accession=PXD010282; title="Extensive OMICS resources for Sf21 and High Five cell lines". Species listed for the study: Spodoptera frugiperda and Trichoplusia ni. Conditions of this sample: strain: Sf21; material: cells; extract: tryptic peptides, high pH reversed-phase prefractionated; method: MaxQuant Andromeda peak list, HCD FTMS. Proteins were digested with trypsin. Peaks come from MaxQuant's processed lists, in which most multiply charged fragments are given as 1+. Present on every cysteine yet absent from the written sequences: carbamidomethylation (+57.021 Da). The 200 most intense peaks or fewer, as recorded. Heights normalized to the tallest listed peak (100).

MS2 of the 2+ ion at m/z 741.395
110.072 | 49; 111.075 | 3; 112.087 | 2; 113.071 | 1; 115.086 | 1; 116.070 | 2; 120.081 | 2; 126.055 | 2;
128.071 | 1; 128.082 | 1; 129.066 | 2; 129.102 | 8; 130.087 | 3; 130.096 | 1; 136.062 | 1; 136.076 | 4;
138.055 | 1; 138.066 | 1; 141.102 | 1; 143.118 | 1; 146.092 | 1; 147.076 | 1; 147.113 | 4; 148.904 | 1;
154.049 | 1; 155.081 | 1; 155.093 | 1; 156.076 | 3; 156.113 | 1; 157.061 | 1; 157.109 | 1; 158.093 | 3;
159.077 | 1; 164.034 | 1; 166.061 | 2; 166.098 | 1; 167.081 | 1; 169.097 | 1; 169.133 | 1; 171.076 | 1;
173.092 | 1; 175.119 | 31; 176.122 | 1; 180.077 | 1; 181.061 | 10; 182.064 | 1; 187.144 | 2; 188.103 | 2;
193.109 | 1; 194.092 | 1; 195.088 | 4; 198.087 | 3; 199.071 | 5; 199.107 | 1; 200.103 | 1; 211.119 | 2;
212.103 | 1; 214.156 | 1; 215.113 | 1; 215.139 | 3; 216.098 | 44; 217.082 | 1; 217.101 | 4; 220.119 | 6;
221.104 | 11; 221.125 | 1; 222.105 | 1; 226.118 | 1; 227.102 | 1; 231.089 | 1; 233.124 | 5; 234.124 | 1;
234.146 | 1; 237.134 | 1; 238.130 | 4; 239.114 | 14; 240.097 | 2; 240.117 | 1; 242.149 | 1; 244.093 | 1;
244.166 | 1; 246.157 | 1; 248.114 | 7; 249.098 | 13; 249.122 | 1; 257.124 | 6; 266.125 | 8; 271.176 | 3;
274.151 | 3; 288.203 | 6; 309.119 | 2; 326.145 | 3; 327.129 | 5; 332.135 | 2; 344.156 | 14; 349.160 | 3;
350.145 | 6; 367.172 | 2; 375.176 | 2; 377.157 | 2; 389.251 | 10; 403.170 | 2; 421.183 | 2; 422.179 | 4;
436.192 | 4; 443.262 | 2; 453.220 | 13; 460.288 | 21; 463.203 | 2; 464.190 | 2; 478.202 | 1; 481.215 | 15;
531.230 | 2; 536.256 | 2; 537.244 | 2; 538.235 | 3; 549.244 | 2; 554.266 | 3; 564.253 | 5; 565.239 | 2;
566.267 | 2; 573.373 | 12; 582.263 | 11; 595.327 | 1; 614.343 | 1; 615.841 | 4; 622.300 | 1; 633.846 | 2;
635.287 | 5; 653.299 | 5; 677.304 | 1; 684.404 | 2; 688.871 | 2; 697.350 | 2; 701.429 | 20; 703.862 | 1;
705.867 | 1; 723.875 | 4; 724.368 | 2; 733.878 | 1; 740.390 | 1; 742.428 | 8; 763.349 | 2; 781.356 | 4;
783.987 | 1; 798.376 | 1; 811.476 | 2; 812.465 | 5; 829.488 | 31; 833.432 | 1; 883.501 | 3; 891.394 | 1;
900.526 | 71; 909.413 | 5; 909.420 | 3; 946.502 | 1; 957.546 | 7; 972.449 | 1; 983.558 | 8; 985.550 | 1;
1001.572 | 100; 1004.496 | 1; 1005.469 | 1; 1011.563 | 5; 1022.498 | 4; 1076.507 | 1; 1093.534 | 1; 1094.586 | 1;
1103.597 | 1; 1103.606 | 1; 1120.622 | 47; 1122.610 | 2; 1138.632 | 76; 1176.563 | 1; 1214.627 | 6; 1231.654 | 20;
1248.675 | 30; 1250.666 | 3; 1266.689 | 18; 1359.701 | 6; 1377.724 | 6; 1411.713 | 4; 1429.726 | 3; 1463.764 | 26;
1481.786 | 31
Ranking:
  SQQHTAQQIATLR, very high
Modified residues: none | Elemental formula: C61H104N22O21 | Monoisotopic mass: 1480.7746 Da | Cleavages seen: 11 of 12 | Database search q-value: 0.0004 | Precursor neutral mass: 1480.775 Da
Fragment matches: 110.072 -> imm. H, 111.075 -> imm. H M+1, 112.087 -> imm. R-NH3, 155.081 -> internal-TA-H2O, 157.109 -> y1-H2O, 158.093 -> y1-NH3, 173.092 -> internal-TA, 175.119 -> y1, 176.122 -> y1 M+1, 187.144 -> internal-TL-CO, 188.103 -> a2, 198.087 -> b2-H2O, 199.071 -> b2-NH3, 200.103 -> internal-AQ, 211.119 -> internal-HT-CO, 214.156 -> internal-QI-CO, 215.139 -> internal-TL, 216.098 -> b2, 217.101 -> b2 M+1, 221.104 -> internal-HT-H2O, 222.105 -> internal-HT-H2O M+1, 238.130 -> internal-QH-CO, 239.114 -> internal-HT, 240.117 -> internal-HT M+1, 242.149 -> internal-QI, 257.124 -> internal-QQ, 266.125 -> internal-QH, 271.176 -> y2-NH3, 288.203 -> y2, 326.145 -> b3-H2O, 327.129 -> b3-NH3, 344.156 -> b3, 349.160 -> internal-QHT-H2O, 367.172 -> internal-QHT, 389.251 -> y3, 443.262 -> y4-NH3, 453.220 -> a4, 460.288 -> y4, 463.203 -> b4-H2O, 464.190 -> b4-NH3, 481.215 -> b4, 554.266 -> a5, 564.253 -> b5-H2O, 565.239 -> b5-NH3, 573.373 -> y5, 582.263 -> b5, 633.846 -> y11++, 635.287 -> b6-H2O, 653.299 -> b6, 684.404 -> y6-NH3, 688.871 -> y12-H2O++, 701.429 -> y6, 763.349 -> b7-H2O, 781.356 -> b7, 811.476 -> y7-H2O, 812.465 -> y7-NH3, 829.488 -> y7, 883.501 -> y8-NH3, 900.526 -> y8, 909.420 -> b8, 983.558 -> y9-H2O, 1001.572 -> y9, 1004.496 -> b9-H2O, 1005.469 -> b9-NH3, 1022.498 -> b9, 1076.507 -> b10-NH3, 1093.534 -> b10, 1120.622 -> y10-H2O, 1138.632 -> y10, 1248.675 -> y11-H2O, 1266.689 -> y11, 1377.724 -> y12-NH3, 1481.786 -> precursor